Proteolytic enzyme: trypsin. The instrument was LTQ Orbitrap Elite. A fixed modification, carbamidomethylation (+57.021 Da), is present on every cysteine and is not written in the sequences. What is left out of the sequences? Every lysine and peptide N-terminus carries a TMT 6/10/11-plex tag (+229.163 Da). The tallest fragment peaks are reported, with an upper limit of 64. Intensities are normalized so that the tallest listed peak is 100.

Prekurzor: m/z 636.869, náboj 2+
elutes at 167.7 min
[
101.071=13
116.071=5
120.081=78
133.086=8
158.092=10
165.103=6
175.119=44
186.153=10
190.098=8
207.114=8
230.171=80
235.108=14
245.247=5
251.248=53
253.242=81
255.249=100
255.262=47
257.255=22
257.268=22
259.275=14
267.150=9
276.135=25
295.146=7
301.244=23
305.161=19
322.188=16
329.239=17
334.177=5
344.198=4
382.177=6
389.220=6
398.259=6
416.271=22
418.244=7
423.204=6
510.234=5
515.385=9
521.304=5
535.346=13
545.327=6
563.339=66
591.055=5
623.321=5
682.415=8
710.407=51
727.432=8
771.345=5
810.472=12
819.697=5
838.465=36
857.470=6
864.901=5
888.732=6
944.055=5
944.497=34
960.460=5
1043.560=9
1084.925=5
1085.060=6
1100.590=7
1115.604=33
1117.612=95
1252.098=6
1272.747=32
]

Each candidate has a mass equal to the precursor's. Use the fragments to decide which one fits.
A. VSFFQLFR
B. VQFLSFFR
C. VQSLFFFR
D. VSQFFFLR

Answer: A
Matched b and y fragment ions: 9 for A, 4 for B, 4 for C and 6 for D.

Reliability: 99%
Peak identities: 175.119 -> y1; 322.188 -> y2; 857.470 -> y6; 944.497 -> y7; 329.239 -> b1; 416.271 -> b2; 563.339 -> b3; 710.407 -> b4; 838.465 -> b5; 158.092 -> y1-NH3; 305.161 -> y2-NH3; 418.244 -> y3-NH3; 398.259 -> b2-H2O; 545.327 -> b3-H2O; 301.244 -> a1; 535.346 -> a3; 682.415 -> a4; 810.472 -> a5; 382.177 -> internal SFF; 389.220 -> internal FQL; 423.204 -> internal FFQ; 510.234 -> internal SFFQ; 101.071 -> imm(Q); 120.081 -> imm(F); 230.171 -> whole tag